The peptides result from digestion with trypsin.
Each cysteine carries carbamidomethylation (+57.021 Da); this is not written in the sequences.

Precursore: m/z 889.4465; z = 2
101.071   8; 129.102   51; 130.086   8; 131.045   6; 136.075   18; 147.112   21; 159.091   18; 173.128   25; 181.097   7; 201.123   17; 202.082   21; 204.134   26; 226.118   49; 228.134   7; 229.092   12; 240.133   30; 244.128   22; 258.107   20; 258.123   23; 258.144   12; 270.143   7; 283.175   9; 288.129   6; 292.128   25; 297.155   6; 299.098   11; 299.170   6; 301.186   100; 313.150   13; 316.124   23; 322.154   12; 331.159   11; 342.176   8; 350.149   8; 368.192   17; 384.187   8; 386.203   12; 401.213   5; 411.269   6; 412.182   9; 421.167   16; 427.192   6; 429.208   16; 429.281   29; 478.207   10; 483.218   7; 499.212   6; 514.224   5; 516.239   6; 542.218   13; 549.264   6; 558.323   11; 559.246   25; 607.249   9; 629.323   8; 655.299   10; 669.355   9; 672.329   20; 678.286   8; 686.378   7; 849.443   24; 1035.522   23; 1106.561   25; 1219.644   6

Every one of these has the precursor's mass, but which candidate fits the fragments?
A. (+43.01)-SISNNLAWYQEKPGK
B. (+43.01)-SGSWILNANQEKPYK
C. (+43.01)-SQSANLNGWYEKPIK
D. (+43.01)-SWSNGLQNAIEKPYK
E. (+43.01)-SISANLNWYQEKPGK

Option A. Series b and y, matched ions: 15 for A, 2 for B, 2 for C, 2 for D and 13 for E.

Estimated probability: 90%
Assigned peaks:
- immonium Q, 101.07
- y1-18, 129.10
- y1-17, 130.09
- b1, 131.05
- immonium Y, 136.08
- y1, 147.11
- immonium W, 159.09
- int IS-28, 173.13
- int IS, 201.12
- int SN, 202.08
- y2, 204.13
- b2-18, 226.12
- int NL, 228.13
- int NN, 229.09
- int EK-18, 240.13
- b2, 244.13
- int QE, 258.11
- int AW, 258.12
- int EK, 258.14
- y3-18, 283.18
- int YQ, 292.13
- int NLA, 299.17
- y3, 301.19
- b3-18, 313.15
- int SNN, 316.12
- int WY-28, 322.15
- b3, 331.16
- int NNL, 342.18
- int WY, 350.15
- int QEK-18, 368.19
- int QEK, 386.20
- y4-18, 411.27
- int YQE, 421.17
- b4-18, 427.19
- int ISNN, 429.21
- y4, 429.28
- int WYQ, 478.21
- b5-17, 542.22
- int YQEK, 549.26
- y5, 558.32
- b5, 559.25
- int WYQE, 607.25
- b6-17, 655.30
- y6-17, 669.36
- b6, 672.33
- y6, 686.38
- y7, 849.44
- y8, 1035.52
- y9, 1106.56
- y10, 1219.64